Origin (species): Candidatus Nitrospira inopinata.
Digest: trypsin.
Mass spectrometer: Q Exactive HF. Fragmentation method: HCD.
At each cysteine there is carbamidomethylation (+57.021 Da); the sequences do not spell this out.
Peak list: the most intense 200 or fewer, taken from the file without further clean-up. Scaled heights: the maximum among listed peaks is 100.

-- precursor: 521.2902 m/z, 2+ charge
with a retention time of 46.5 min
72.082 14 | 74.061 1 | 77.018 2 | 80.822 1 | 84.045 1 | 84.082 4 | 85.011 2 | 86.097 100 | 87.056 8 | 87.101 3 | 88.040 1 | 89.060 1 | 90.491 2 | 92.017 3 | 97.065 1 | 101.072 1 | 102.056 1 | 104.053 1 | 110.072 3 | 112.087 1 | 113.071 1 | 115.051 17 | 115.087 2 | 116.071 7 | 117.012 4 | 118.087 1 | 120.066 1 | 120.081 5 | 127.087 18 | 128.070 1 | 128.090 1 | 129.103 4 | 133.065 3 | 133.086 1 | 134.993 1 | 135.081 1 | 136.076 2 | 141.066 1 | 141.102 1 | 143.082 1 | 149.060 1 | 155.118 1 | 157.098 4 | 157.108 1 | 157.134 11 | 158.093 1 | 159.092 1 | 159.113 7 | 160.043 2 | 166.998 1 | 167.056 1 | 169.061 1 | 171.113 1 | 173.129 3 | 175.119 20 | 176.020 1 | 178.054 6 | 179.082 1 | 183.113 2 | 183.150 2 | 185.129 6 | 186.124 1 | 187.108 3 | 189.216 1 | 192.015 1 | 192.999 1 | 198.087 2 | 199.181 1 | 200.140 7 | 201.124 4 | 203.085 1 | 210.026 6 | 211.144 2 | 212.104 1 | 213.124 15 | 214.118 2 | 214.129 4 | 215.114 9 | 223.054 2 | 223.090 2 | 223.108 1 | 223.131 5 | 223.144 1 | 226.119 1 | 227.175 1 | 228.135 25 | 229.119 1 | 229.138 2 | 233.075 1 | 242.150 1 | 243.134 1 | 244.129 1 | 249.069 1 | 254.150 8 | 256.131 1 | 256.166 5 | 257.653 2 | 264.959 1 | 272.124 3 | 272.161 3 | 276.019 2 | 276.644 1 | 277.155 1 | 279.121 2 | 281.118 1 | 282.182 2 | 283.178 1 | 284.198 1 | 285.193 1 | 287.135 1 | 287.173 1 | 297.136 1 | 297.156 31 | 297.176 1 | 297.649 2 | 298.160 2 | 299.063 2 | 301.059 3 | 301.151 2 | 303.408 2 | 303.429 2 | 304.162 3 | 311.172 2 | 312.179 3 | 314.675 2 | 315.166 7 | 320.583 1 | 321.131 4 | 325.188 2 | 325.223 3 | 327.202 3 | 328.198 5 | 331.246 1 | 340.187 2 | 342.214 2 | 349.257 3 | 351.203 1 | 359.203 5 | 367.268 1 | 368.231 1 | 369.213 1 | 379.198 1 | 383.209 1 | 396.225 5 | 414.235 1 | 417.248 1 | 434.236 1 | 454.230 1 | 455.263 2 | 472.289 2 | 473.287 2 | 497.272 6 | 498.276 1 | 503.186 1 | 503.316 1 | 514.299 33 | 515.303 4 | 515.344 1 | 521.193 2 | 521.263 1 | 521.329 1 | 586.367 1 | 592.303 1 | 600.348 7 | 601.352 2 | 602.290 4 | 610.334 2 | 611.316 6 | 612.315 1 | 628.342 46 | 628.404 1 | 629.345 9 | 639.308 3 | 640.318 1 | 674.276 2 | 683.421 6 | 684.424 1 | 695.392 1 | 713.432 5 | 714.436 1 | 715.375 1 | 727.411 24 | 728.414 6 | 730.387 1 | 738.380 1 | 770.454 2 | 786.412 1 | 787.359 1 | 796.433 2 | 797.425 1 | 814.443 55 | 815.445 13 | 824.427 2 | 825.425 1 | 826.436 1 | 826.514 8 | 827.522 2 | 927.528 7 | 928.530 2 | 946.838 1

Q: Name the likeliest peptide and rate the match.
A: [+43.0058]-ALSVNPLER
Estimated confidence: 85%
Not ruled out: anything else 15%

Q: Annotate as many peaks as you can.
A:
ion	m/z
immonium V	72.082
immonium E-H2O	84.045
immonium L/I	86.097
a1	87.056
immonium L/I M+1	87.101
immonium E	102.056
immonium R-NH3	112.087
b1	115.051
y1-H2O	157.108
y1-NH3	158.093
int(SV-CO)	159.113
int(LS-CO)	173.129
y1	175.119
int(LS-H2O)	183.113
int(PL-CO)	183.150
int(VN-CO)	186.124
int(SV)	187.108
a2	200.140
int(LS)	201.124
int(PL)	211.144
int(NP)	212.104
int(VN)	214.118
b2	228.135
b2 M+1	229.138
int(LE)	243.134
y4++	257.653
y2-NH3	287.135
a3	287.173
b3-H2O	297.156
b3-H2O M+1	298.160
int(SVN)	301.151
y2	304.162
int(VNP)	311.172
y5++	314.675
b3	315.166
int(NPL)	325.188
int(PLE)	340.187
b4-H2O	396.225
b4	414.235
y3	417.248
int(NPLE)	454.230
y8-H2O++	455.263
y4-NH3	497.272
y4-NH3 M+1	498.276
y4	514.299
y4 M+1	515.303
y5-H2O	610.334
y5-NH3	611.316
y5-NH3 M+1	612.315
y5	628.342
y5 M+1	629.345
y6	727.411
y6 M+1	728.414
y7-H2O	796.433
y7	814.443
y7 M+1	815.445
y8	927.528
y8 M+1	928.530